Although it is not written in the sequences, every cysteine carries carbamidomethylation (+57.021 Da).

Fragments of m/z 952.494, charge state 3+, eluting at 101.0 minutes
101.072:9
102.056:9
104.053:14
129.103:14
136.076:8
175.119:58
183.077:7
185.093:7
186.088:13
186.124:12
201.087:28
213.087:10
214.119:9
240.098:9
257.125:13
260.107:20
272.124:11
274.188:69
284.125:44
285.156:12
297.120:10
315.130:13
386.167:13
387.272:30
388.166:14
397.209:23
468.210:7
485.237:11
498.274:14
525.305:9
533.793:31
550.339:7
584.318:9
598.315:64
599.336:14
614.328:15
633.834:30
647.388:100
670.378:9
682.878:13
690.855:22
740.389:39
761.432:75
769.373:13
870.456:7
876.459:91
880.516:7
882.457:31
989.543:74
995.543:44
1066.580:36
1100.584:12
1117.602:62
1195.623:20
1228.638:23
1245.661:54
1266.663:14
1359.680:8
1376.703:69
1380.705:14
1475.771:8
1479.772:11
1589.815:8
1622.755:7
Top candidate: DPALKDELLAEANVMQQLDNPYIVR (prob. 0.99)
Monoisotopic mass: 2854.4535 Da; Intensity explained: 94%; Source protein: Tyrosine-protein kinase SYK (SYK, P43405); Protein positions: 410-434; Protein's organism: Homo sapiens; Neutral mass: 2854.460 Da; Order taken from the database: D1-P2, D6-E7
Labelled peaks: Imm-Q at 101.072, Imm-E at 102.056, Imm-M at 104.053, Imm-Y at 136.076, y1 at 175.119, int AE-H2O at 183.077, a2 at 185.093, int AN at 186.088, int NV-CO at 186.124, int AE at 201.087, b2 at 213.087, int NV at 214.119, int QQ at 257.125, int MQ at 260.107, int AEA at 272.124, y2 at 274.188, b3 at 284.125, int ANV at 285.156, int EAN-H2O at 297.120, int EAN at 315.130, int AEAN at 386.167, y3 at 387.272, int MQQ at 388.166, b4 at 397.209, int QQLD at 485.237, b9 2+ at 498.274, b5 at 525.305, b10 2+ at 533.793, y4 at 550.339, b11 2+ at 598.315, y10-H2O 2+ at 614.328, b12 2+ at 633.834, y5 at 647.388, b13 2+ at 690.855, b14 2+ at 740.389, y6 at 761.432, b7 at 769.373, y7 at 876.459, b8 at 882.457, y8 at 989.543, b9 at 995.543, b10 at 1066.580, y9-NH3 at 1100.584, y9 at 1117.602, b11 at 1195.623, y10-NH3 at 1228.638, y10 at 1245.661, b12 at 1266.663, y11-NH3 at 1359.680, y11 at 1376.703, b13 at 1380.705, y12 at 1475.771, b14 at 1479.772, y13 at 1589.815

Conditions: The biological material was derived from Homo sapiens. The sample: material: bladder tissue; method: LC-MS/MS, Q Exactive HF. Fragmentation used: HCD.